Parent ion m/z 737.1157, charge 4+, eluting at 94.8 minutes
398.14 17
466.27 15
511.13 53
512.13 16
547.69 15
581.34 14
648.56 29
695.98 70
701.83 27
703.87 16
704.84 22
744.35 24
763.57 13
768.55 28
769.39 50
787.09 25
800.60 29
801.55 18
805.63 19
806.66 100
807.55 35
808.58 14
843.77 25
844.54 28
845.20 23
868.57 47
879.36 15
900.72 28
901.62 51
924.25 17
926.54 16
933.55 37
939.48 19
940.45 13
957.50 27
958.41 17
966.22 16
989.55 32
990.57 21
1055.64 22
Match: EDGNILGHK(+4.03)LEYNYNSHNVYIMADK(+4.03), 99%
Modifications: a SILAC label on K9 and a SILAC label on K25 | Formula: C129H185[2H]8N35O42S | Precursor error: +2.4 ppm | Bond coverage: 11 of 24 | Protein: Green fluorescent protein (GFP, P42212) | Location: 132-156 | Precursor neutral mass: 2944.434 Da | Residues whose order the peaks leave open: E1-D2, G3-I5, L6-H8, L10-E11, N13-Y14, N15-S16, V19-Y20, I21-K25
Fragment assignments:
  398.14 b_4-H2O
  511.13 b_5-H2O
  512.13 b_5-H2O iso1
  581.34 y_5
  648.56 y_11(2+)
  701.83 b_18(3+)
  744.35 y_6 or b_13(2+)
  787.09 y_13(2+)
  806.66 y_20(3+)
  868.57 y_14(2+)
  901.62 y_23(3+)
  926.54 b_16(2+)
  939.48 y_8-H2O or y_24(3+)
  957.50 y_8
  958.41 y_8 iso1
  989.55 y_16(2+)
  1055.64 y_17(2+)

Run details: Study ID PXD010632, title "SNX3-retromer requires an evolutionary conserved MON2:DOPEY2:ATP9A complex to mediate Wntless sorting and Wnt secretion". Biological source: Homo sapiens. The sample: strain: RPE-1; material: cell lysate; extract: GFP nanotrap immunoprecipitation; silac channels: GFP (light), GFP-SNX3 (medium), GFP-SNX12 (heavy). Digestion protease: trypsin. Instrument = LTQ Orbitrap Velos; fragmentation = CID. MS2 resolution: low (0.5 m/z tolerance).